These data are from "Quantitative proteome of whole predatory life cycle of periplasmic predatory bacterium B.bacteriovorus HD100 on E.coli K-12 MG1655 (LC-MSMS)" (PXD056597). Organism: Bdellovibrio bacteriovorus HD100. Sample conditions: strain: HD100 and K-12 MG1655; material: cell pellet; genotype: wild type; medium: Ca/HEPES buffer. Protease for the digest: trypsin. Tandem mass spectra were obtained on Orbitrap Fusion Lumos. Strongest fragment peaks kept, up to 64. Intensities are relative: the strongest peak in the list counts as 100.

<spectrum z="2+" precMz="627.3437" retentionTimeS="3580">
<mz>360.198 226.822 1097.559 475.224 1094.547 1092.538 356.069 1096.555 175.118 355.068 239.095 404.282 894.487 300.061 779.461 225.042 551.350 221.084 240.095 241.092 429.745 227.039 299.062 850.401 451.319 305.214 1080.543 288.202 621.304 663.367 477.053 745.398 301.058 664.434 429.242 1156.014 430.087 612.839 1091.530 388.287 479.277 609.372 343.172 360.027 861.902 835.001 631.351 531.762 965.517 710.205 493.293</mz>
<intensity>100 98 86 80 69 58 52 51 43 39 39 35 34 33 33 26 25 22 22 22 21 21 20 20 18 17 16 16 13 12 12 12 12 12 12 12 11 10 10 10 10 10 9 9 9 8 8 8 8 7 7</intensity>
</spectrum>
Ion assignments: 175.118 -> y1 +R, 360.198 -> y3 +AN, 475.224 -> y4 +D, 850.401 -> y7 +FLD, 404.282 -> b1 +[TMTpro]-V, 551.350 -> b2 +F, 664.434 -> b3 +L, 779.461 -> b4 +D, 894.487 -> b5 +D, 965.517 -> b6 +A, 343.172 -> y3-NH3, 305.214 -> cleaved tag
Match: [TMTpro]-VFLDDANR (confidence 99%)
Mods: a TMTpro tag on the N-terminus | Chemical formula: C49[13C]7H89N13[15N]2O17 | Calculated monoisotopic mass: 1252.6736 Da | Cleavages seen: 7 of 7 | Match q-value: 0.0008 | Order not shown by the fragments: none